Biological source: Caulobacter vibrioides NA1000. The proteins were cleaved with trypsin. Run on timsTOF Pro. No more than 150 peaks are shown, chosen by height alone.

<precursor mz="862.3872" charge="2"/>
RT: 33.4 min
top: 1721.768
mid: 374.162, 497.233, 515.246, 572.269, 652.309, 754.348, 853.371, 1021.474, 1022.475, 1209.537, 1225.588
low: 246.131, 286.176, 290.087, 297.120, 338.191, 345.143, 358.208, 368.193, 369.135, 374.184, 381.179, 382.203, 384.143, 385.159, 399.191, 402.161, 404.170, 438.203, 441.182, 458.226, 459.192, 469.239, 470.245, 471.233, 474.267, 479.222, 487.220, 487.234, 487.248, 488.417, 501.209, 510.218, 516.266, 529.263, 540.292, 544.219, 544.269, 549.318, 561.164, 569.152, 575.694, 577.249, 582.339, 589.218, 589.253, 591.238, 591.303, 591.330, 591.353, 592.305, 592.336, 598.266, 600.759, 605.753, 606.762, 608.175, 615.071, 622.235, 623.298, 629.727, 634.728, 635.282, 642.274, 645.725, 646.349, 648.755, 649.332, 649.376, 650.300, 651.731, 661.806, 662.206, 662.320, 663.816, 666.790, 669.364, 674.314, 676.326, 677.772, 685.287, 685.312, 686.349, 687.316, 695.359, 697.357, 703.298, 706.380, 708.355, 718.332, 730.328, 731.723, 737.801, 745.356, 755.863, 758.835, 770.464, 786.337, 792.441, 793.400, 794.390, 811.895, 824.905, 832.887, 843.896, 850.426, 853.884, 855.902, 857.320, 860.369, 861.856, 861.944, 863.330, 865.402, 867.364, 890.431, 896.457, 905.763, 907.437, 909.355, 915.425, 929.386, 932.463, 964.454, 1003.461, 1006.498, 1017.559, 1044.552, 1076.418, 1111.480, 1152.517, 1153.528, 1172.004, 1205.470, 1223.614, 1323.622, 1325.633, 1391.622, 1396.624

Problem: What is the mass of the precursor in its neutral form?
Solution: With 1.00728 as the proton mass, (m/z − 1.00728) × 2 = 1722.760 Da.

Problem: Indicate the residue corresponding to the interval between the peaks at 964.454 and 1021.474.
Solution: It works out to 57.020, which fits glycine (G) (residue mass 57.021).

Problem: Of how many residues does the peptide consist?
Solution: Residue count: 19.

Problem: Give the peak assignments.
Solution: 402.161 = b5, 487.248 = a6, 497.233 = b6-H2O, 515.246 = b6, 544.269 = a7, 572.269 = b7, 591.330 = y5, 661.806 = y14++, 685.287 = b8-H2O, 703.298 = b8, 745.356 = y17-H2O++, 754.348 = y17++, 853.371 = p-H2O++, 853.884 = p-NH3++, 907.437 = y9, 964.454 = y10, 1003.461 = y11-H2O, 1021.474 = y11, 1022.475 = y11 M+1, 1076.418 = b13, 1152.517 = y12, 1153.528 = y12 M+1, 1209.537 = y13

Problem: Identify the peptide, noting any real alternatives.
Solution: SEGGALGMGGN(deam)SGGLMTAR
Conf.: probable, 85%

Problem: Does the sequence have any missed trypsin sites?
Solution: Missed sites: 0.

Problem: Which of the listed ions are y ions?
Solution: y5, y9, y10, y11, y12, y13, y14 and y17.

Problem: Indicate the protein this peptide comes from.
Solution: Protein-export membrane protein SecG (CCNA_01790, A0A0H3C945), residues 26 to 44.

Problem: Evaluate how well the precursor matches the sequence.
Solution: The calculated value is m/z 862.3905, and the resulting error is -3.9 ppm.